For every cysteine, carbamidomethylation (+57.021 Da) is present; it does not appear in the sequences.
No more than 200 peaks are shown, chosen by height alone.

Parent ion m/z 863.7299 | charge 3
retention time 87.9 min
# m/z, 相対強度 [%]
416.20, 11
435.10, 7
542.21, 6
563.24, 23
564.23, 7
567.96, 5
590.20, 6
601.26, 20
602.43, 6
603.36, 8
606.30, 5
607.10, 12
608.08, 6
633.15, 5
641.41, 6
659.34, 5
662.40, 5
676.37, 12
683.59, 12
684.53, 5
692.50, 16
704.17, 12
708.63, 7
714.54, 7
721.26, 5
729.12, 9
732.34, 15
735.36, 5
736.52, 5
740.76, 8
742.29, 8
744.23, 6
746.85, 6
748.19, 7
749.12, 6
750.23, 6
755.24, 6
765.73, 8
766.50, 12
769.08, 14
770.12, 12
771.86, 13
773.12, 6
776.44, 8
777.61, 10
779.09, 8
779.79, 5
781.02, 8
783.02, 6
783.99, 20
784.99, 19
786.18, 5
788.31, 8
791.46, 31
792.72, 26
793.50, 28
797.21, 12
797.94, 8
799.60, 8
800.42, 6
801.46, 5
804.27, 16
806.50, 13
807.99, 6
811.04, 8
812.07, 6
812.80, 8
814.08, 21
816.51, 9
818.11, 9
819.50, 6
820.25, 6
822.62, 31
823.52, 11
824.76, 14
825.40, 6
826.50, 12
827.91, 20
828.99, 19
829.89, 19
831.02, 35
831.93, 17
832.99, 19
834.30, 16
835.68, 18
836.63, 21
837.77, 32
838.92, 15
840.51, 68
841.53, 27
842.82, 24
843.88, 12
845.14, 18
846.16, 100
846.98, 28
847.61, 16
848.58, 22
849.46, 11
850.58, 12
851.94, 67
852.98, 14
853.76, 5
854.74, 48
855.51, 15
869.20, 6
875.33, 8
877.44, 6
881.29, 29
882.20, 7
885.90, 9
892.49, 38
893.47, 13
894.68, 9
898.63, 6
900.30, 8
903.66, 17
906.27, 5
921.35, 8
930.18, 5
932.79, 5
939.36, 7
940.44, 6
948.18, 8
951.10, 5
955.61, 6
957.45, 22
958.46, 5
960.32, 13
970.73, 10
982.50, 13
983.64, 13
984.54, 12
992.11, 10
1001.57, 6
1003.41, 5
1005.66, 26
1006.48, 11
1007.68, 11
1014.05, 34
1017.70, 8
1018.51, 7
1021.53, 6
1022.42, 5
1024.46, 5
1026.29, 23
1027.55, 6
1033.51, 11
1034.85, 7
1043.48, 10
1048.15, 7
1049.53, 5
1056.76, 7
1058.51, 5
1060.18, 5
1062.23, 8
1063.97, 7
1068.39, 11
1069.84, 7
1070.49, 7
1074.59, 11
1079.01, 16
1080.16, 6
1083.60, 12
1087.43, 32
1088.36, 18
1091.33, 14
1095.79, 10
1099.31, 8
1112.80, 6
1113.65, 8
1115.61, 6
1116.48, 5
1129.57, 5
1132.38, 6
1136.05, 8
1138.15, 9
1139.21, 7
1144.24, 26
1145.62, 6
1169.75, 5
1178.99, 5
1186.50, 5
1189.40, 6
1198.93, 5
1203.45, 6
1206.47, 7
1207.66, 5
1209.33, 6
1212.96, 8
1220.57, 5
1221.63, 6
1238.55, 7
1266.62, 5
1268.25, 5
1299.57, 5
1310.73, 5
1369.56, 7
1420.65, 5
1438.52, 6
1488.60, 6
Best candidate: MSQMEGGCPLDYNTITDLFLQR, 99%
PTMs: only the fixed ones
Calculated mass: 2588.1709 Da
Error: -1.2 ppm
Bond coverage: 13 of 21
Precursor neutral mass: 2588.168 Da
Cleavage: one end was not made by the enzyme
Order taken from the database: M1-E5, L10-D11, N13-T14, Q21-R22
Marked peaks: 416.20 y3 +LQR, 563.24 y4 +F, 676.37 y5 +L, 791.46 y6 +D, 892.49 y7 +T, 1005.66 y8 +I, 692.50 y11++ +YNT, 806.50 y13++ +LD, 854.74 y14++ +P, 992.11 y17++ +GGC, 721.26 b7, 881.29 b8 +C, 1206.47 b11 +PLD, 1369.56 b12 +Y, 792.72 b14++ +NT, 957.45 b17++ +ITD, 1014.05 b18++ +L, 1087.43 b19++ +F, 1144.24 b20++ +L, 846.16 y14-H2O++, 960.32 b9-H2O, 840.51 b15-H2O++, 564.23 y4 13C, 882.20 b8 13C, 893.47 y7 13C, 1006.48 y8 13C, 1207.66 b11 13C

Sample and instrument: Enzyme: trypsin. Method used for fragmentation: CID. MS2 resolution: low (0.5 m/z tolerance).